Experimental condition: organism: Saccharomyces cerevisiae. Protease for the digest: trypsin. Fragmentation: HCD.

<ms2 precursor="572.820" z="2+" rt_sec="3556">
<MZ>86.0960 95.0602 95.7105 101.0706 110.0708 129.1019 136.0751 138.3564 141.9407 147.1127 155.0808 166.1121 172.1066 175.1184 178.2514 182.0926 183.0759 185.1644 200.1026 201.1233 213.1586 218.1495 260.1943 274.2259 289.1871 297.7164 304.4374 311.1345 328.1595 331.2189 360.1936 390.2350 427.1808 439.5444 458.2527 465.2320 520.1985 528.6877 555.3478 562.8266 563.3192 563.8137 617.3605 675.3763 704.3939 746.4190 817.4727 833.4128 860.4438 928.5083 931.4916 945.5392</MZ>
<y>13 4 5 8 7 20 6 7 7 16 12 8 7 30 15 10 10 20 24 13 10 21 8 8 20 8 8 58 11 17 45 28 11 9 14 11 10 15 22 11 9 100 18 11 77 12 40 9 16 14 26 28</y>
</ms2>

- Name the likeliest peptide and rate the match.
  1. QAQISNITAAK 99%

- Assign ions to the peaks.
  147.1127 = y1 +K | 218.1495 = y2 +A | 289.1871 = y3 +A | 390.2350 = y4 +T | 617.3605 = y6 +NI | 704.3939 = y7 +S | 817.4727 = y8 +I | 945.5392 = y9 +Q | 200.1026 = b2 +QA | 328.1595 = b3 +Q | 129.1019 = y1-18 | 201.1233 = y2-17 | 928.5083 = y9-17 | 182.0926 = b2-18 | 183.0759 = b2-17 | 311.1345 = b3-17 | 101.0706 = a1 | 172.1066 = a2 | 563.8137 = precursor-18(2+) | 86.0960 = imm(L/I)

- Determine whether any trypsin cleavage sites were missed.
  None present.

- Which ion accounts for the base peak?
  At m/z 563.8137 the ion is precursor-18(2+), which denotes the whole peptide after loss of water.

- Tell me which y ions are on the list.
  y1, y2, y3, y4, y6, y7, y8 and y9.